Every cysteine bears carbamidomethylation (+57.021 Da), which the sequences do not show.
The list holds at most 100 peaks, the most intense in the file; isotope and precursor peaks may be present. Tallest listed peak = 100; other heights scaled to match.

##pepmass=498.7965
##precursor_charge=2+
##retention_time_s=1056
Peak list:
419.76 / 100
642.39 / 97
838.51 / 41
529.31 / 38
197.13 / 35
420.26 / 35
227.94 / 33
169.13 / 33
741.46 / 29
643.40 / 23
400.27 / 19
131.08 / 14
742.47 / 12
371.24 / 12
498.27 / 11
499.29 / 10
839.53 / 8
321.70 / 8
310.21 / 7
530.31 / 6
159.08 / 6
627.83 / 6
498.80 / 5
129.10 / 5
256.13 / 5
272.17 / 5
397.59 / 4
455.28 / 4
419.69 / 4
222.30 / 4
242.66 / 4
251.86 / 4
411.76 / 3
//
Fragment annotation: y_2 +PR (272.17); y_3 +K (400.27); y_4 +E (529.31); y_5 +I (642.39); y_5^2 (321.70); y_6 +V (741.46); y_6^2 (371.24); y_7 +P (838.51); y_7^2 (419.76); y_8^2 +A (455.28); b_2 +SA (159.08); b_3 +P (256.13); a_2 (131.08); precursor^2 (498.80); internal PV-28 (169.13); internal PV (197.13); internal PVI (310.21); y_7^2 13C (420.26); y_4 13C (530.31); y_5 13C (643.40); y_6 13C (742.47)
Best hit: SAPVIEKPR
Certainty: 99%
Chemical formula: C44H77N13O13; Theoretical neutral mass: 995.5764 Da; Precursor error: +2.1 ppm; From protein: WAS/WASL-interacting protein family member 2 (Wipf2, Q6PEV3); Measured neutral mass: 995.578 Da; Order not fixed by the main ion series: P8-R9

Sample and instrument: Species listed for the study: Mus musculus and Heterocephalus glaber. The sample: extract: in-gel tryptic digest. Protease: trypsin. How were the spectra acquired? On Orbitrap Exploris 480, using HCD.